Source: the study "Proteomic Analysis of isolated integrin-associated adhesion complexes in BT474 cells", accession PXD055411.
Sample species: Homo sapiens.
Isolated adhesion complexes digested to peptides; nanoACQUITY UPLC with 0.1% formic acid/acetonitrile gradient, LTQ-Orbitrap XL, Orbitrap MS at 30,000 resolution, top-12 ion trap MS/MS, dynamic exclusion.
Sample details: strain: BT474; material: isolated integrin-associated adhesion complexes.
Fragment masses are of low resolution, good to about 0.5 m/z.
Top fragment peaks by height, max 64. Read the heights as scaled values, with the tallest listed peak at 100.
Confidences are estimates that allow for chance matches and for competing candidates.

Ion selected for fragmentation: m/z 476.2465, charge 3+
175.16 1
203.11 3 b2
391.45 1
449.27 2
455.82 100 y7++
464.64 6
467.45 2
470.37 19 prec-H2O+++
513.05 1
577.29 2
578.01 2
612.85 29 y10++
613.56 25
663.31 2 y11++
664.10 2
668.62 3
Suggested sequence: TTAENEFVMLKK[Oxidation] (very high)
Theoretical neutral mass: 1425.7174 Da
Bonds covered: 3 of 11
Protein: Keratin, type II cytoskeletal 5 (KRT5, P13647)
Neutral mass: 1425.718 Da